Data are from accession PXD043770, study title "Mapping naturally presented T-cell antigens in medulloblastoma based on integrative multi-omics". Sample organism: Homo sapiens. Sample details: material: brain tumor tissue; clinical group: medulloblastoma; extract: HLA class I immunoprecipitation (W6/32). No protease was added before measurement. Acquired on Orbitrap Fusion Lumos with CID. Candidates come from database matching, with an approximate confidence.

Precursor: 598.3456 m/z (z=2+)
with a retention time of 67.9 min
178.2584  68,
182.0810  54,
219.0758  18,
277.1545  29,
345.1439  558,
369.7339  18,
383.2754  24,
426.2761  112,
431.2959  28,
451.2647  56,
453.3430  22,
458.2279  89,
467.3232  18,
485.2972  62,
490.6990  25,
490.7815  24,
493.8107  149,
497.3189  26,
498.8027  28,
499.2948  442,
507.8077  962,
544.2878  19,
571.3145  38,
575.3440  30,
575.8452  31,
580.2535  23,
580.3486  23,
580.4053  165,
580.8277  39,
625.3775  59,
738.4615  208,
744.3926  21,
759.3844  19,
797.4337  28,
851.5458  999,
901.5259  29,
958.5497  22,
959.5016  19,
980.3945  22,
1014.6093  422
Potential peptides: {"RILNQILYY": "99%"}
Mass error: +0.5 ppm; Share of listed intensity explained: 81%; Bond coverage: 6 of 8; Protein: FYVE, RhoGEF and PH domain-containing protein 6 (FGD6, Q6ZV73); Taxon: Homo sapiens; Precursor neutral mass: 1194.677 Da
What each peak is: 182.0810 y(1)+, 345.1439 y(2)+, 458.2279 y(3)+, 571.3145 y(4)+, 383.2754 b(3)+, 497.3189 b(4)+, 625.3775 b(5)+, 738.4615 b(6)+, 369.7339 b(6)++, 851.5458 b(7)+, 426.2761 b(7)++, 1014.6093 b(8)+, 507.8077 b(8)++, 498.8027 b(8)-H2O++, 499.2948 b(8)-NH3++, 277.1545 int(LY)